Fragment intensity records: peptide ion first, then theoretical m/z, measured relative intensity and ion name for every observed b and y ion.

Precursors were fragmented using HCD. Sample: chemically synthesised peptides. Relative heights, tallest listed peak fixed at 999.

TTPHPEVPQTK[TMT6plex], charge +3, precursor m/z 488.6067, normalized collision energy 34
203.103 (170) = b2
239.165 (40) = y2^2+
303.195 (20) = y3^2+
351.721 (490) = y4^2+
376.276 (440) = y1
430.219 (40) = b8^2+
437.214 (150) = b4
477.323 (999) = y2
514.303 (50) = y7^2+
582.832 (30) = y8^2+
605.382 (280) = y3
631.359 (60) = y9^2+
663.310 (150) = b6
702.435 (240) = y4
762.378 (430) = b7
987.489 (20) = b9
1027.599 (80) = y7

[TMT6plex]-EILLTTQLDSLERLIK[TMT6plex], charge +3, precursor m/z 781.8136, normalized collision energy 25
359.213 (91) = b1
376.276 (182) = y1
379.776 (272) = y4^2+
472.297 (91) = b2
544.355 (999) = y7^2+
698.465 (91) = b4
823.488 (182) = y12^2+
880.030 (182) = y13^2+
936.572 (182) = y14^2+
984.583 (91) = b15^2+
993.114 (182) = y15^2+
1256.730 (454) = b9

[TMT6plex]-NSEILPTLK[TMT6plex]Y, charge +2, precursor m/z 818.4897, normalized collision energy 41
344.213 (170) = b1
431.245 (150) = b2
539.339 (190) = y2
560.288 (999) = b3
652.423 (120) = y3
673.372 (639) = b4
727.953 (20) = b9^2+
753.471 (40) = y4
786.456 (360) = b5
850.524 (470) = y5
883.509 (20) = b6
963.608 (110) = y6
984.556 (60) = b7
1076.692 (30) = y7
1097.640 (20) = b8
1292.766 (20) = y9

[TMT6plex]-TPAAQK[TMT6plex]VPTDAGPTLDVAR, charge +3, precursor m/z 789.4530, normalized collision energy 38
175.119 (400) = y1
246.156 (60) = y2
331.218 (999) = b1
345.224 (919) = y3
460.251 (100) = y4
499.308 (120) = b3
528.334 (999) = b6^2+
570.345 (130) = b4
573.336 (40) = y5
577.869 (989) = b7^2+
606.815 (40) = y12^2+
676.919 (80) = b9^2+
698.403 (110) = b5
734.432 (739) = b10^2+
769.951 (120) = b11^2+
771.436 (120) = y7
798.461 (230) = b12^2+
828.457 (160) = y8
834.978 (70) = y14^2+
846.988 (30) = b13^2+
897.512 (80) = b14^2+
899.007 (60) = y15^2+
899.495 (899) = y9
934.526 (90) = y16^2+
1011.567 (250) = b16^2+
1014.521 (90) = y10
1018.570 (549) = y18^2+
1055.661 (50) = b6
1096.620 (70) = b18^2+
1115.569 (50) = y11
1154.730 (50) = b7
1212.622 (849) = y12
1311.690 (120) = y13

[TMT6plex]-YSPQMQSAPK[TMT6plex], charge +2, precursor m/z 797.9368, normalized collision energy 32
376.276 (100) = y1
393.234 (360) = b1
473.328 (999) = y2
480.266 (519) = b2
544.366 (160) = y3
558.308 (50) = y8^2+
601.824 (20) = y9^2+
631.398 (220) = y4
705.377 (140) = b4
759.456 (120) = y5
836.417 (120) = b5
890.497 (130) = y6
964.476 (150) = b6
1051.508 (170) = b7
1115.608 (290) = y8
1122.545 (270) = b8
1202.640 (180) = y9

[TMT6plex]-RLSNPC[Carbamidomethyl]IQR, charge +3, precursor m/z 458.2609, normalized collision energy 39
175.119 (999) = y1
193.639 (170) = b1^2+
250.181 (30) = b2^2+
293.697 (90) = b3^2+
303.178 (210) = y2
337.176 (549) = y5^2+
350.719 (430) = b4^2+
399.245 (170) = b5^2+
416.262 (410) = y3
479.261 (849) = b6^2+
535.803 (160) = b7^2+
576.292 (549) = y4
586.387 (100) = b3
599.832 (190) = b8^2+
673.345 (729) = y5
700.430 (140) = b4
787.388 (50) = y6
874.420 (60) = y7
957.514 (60) = b6
987.504 (30) = y8

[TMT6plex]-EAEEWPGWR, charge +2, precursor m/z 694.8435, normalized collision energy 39
175.119 (529) = y1
359.213 (330) = b1
361.198 (40) = y2
418.220 (30) = y3
430.250 (170) = b2
515.273 (330) = y4
559.292 (420) = b3
688.335 (999) = b4
701.352 (450) = y5
830.394 (140) = y6
874.414 (280) = b5
959.437 (40) = y7
971.467 (20) = b6
1028.489 (100) = b7
1030.474 (170) = y8

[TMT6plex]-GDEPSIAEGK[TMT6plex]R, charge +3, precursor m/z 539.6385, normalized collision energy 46
175.119 (699) = y1
287.192 (90) = b1
295.203 (250) = y3^2+
359.724 (30) = y4^2+
395.243 (50) = y5^2+
402.219 (859) = b2
451.785 (50) = y6^2+
495.301 (30) = y7^2+
531.261 (999) = b3
543.827 (330) = y8^2+
589.398 (120) = y3
608.348 (100) = y9^2+
628.314 (130) = b4
715.346 (579) = b5
718.441 (30) = y4
789.478 (170) = y5
828.430 (120) = b6
899.467 (90) = b7
902.562 (50) = y6
989.594 (80) = y7
1028.510 (40) = b8
1085.531 (30) = b9
1086.647 (160) = y8

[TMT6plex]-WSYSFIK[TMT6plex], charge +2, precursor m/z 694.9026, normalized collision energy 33
376.276 (999) = y1
416.250 (919) = b1
489.360 (370) = y2
503.282 (470) = b2
636.428 (300) = y3
666.345 (320) = b3
723.460 (549) = y4
753.377 (310) = b4
886.524 (330) = y5
900.445 (330) = b5
973.556 (749) = y6
1013.529 (280) = b6

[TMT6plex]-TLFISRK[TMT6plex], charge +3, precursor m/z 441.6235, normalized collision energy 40
266.692 (30) = y2^2+
310.208 (40) = y3^2+
331.218 (470) = b1
366.750 (40) = y4^2+
376.276 (529) = y1
440.284 (70) = y5^2+
444.302 (999) = b2
474.297 (100) = b6^2+
496.826 (110) = y6^2+
532.377 (10) = y2
591.370 (769) = b3
619.409 (30) = y3
704.454 (130) = b4
732.493 (30) = y4
791.486 (80) = b5
879.561 (40) = y5

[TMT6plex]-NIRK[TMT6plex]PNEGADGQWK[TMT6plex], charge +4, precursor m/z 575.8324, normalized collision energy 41
281.681 (20) = y2^2+
307.203 (30) = b3^2+
344.213 (70) = b1
376.276 (999) = y1
394.589 (20) = b6^3+
437.603 (120) = b7^3+
456.610 (60) = b8^3+
457.297 (50) = b2
480.289 (30) = b9^3+
485.832 (40) = b4^2+
518.632 (789) = b10^3+
534.358 (10) = b5^2+
537.639 (130) = b11^3+
562.355 (659) = y2
580.325 (140) = b12^3+
591.380 (20) = b6^2+
613.398 (30) = b3
655.901 (60) = b7^2+
684.412 (70) = b8^2+
690.414 (40) = y3
719.930 (50) = b9^2+
747.435 (160) = y4
777.444 (250) = b10^2+
805.954 (130) = b11^2+
844.462 (10) = y11^2+
862.462 (30) = y5
869.984 (90) = b12^2+
990.521 (20) = y7

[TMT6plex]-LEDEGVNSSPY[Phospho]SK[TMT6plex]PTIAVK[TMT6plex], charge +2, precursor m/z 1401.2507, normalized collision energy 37
343.254 (240) = b1
376.276 (759) = y1
472.297 (240) = b2
475.344 (400) = y2
546.381 (509) = y3
587.324 (909) = b3
659.465 (120) = y4
716.366 (320) = b4
773.388 (250) = b5
821.473 (130) = y10^2+
857.566 (999) = y6
864.989 (60) = y11^2+
872.456 (340) = b6
965.526 (60) = y13^2+
972.971 (90) = b13^2+
986.499 (320) = b7
1043.571 (70) = y15^2+
1073.531 (210) = b8
1108.092 (70) = y16^2+
1160.563 (300) = b9
1164.082 (60) = b17^2+
1214.824 (140) = y7
1301.856 (100) = y8